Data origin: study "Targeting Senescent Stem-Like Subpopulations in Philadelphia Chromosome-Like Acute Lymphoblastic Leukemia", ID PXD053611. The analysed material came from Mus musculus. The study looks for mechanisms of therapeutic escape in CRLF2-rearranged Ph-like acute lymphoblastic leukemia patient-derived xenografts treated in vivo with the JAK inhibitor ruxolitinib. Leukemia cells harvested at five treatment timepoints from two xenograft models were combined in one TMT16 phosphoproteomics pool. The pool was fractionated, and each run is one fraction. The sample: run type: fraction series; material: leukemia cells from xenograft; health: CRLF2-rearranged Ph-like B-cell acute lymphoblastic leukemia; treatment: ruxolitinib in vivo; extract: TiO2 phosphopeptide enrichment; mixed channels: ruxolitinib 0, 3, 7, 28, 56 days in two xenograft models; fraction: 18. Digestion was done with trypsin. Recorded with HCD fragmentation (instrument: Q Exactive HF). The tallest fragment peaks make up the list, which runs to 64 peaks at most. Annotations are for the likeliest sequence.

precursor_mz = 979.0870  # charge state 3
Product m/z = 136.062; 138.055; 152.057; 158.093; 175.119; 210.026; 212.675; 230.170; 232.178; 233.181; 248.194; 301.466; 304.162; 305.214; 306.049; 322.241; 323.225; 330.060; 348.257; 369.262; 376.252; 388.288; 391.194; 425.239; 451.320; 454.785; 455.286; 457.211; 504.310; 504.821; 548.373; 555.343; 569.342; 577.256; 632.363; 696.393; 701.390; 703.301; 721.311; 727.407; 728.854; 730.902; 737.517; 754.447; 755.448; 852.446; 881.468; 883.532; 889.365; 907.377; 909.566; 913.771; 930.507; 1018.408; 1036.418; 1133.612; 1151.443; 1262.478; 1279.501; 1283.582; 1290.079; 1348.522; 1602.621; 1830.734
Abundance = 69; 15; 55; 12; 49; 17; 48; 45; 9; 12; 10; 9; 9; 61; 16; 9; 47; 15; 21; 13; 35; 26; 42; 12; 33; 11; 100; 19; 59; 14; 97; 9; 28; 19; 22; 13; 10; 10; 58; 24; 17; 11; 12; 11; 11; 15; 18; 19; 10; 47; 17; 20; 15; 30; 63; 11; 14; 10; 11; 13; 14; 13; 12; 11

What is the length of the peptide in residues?
The peptide is 21 residues long.

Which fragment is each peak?
158.093 y1-NH3; 175.119 y1; 304.162 y2; 305.214 whole tag; 369.262 b1 2+; 391.194 y3; 455.286 b3 2+; 504.821 b4 2+; 569.342 b5 2+; 577.256 y5; 632.363 b7-H3PO4 2+; 696.393 b8-H3PO4 2+; 703.301 y7-H2O; 721.311 y7; 737.517 b1; 889.365 y9-H2O; 907.377 y9; 909.566 b3; 1018.408 y10-H2O; 1036.418 y10; 1151.443 y11; 1262.478 y12-NH3; 1279.501 y12; 1348.522 y13-H3PO4

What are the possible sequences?
(tmtpro)-K(tmtpro)GDVEGS(ph)QS(ph)QDEGEGSGESER (confidence 0.99)

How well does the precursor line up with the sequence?
The calculated value is m/z 979.0878, and the resulting error is -0.8 ppm.

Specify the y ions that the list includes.
y1, y2, y3, y5, y7, y9, y10, y11 and y12.

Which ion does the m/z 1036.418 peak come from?
m/z 1036.418 is due to y10, that is, the last 10 residues (EGEGSGESER), charge 1+.

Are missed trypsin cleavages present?
Missed after K1; count 1.